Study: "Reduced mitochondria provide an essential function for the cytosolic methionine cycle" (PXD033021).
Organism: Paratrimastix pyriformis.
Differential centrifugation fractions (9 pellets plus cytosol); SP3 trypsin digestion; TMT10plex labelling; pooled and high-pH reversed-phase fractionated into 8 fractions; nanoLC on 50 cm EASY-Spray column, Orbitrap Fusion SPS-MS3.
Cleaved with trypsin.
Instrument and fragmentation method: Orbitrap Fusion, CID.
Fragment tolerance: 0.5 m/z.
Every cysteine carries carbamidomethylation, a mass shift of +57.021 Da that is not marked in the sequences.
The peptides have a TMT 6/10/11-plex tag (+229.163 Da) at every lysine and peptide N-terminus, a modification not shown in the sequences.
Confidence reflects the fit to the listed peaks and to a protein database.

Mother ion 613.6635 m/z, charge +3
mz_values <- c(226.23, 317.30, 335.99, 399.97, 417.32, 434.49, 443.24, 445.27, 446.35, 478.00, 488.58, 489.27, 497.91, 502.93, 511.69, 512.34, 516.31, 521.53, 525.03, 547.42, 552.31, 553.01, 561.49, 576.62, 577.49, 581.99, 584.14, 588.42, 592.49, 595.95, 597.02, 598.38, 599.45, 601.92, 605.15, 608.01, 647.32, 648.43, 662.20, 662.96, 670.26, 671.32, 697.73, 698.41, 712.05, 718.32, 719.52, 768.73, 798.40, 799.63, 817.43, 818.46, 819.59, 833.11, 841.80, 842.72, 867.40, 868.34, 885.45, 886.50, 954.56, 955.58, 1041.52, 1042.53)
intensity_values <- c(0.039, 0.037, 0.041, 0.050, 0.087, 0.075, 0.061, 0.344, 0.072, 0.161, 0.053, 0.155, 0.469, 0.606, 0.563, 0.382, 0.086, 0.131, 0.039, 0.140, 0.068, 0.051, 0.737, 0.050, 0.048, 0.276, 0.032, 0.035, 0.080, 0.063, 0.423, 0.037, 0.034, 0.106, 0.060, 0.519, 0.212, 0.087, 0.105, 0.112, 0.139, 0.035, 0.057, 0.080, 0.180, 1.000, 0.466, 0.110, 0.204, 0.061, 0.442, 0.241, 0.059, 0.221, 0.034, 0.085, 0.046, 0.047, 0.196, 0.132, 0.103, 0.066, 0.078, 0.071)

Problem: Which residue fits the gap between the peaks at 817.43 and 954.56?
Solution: For a gap of 137.13, the match is histidine (H), with residue mass 137.06.

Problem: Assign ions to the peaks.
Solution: 516.31 is y4; 647.32 is y5; 718.32 is y6; 817.43 is y7; 954.56 is y8; 478.00 is y8^2; 1041.52 is y9; 521.53 is y9^2; 317.30 is b1; 445.27 is b2; 670.26 is b4; 798.40 is b5; 885.45 is b6; 511.69 is b7^2; 561.49 is b8^2; 597.02 is b9^2; 662.20 is b10^2; 712.05 is b11^2; 768.73 is b12^2; 833.11 is b13^2; 867.40 is b6-18; 868.34 is b6-17; 502.93 is b7-18^2; 552.31 is b8-18^2; 417.32 is y3 or a2; 608.01 is prec-18^3; 446.35 is b2+i; 648.43 is y5+i; 671.32 is b4+i; 719.52 is y6+i; 818.46 is y7+i; 886.50 is b6+i; 955.58 is y8+i

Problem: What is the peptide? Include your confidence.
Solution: SQPQQSHVAMVLER
Estimated confidence: 99%

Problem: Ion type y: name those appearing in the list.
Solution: y4, y5, y6, y7, y8 and y9.

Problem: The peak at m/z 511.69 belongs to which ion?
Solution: The peak at m/z 511.69 is b7^2: the first 7 residues (SQPQQSH), charge 2+.

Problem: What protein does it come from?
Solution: Auxin transport protein BIG (PAPYR_8636, A0ABQ8UE97), residues 165 to 178.